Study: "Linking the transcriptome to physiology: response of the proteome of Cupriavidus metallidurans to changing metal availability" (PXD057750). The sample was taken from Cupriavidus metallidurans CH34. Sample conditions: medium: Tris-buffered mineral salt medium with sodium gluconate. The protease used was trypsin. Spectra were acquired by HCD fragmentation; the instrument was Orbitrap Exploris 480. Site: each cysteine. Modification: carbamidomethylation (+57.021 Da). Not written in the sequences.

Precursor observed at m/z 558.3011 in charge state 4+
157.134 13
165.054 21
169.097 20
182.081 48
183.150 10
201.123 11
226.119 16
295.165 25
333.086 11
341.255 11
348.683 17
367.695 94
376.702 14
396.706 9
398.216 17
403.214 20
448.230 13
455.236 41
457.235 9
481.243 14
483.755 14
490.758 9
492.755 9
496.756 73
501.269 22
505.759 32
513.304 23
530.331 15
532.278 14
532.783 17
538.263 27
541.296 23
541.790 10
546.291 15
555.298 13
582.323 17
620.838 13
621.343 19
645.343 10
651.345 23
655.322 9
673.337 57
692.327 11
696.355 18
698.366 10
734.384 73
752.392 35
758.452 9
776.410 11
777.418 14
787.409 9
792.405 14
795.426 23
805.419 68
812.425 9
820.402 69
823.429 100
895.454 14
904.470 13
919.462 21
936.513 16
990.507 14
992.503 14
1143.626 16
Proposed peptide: KLVGDCFVAPPQVHHVNTVI
Estimated probability: 90%
Elemental formula: C101H160N28O27S; Theoretical neutral mass: 2229.1728 Da; Precursor mass error: +1.1 ppm; Matched intensity: 19%; Backbone bonds with an ion: 7 of 19; Organism: Cupriavidus metallidurans; Precursor neutral mass: 2229.175 Da; Stretches of unproven order: K1-V3, G4-D5, P11-I20
Identified fragments: 1143.63 (y10), 620.84 (y11^2+), 341.26 (b3), 513.30 (b5), 673.34 (b6), 820.40 (b7), 919.46 (b8), 990.51 (b9), 655.32 (b6-H2O), 645.34 (a6), 792.41 (a7), 621.34 (y11^2+ isotope)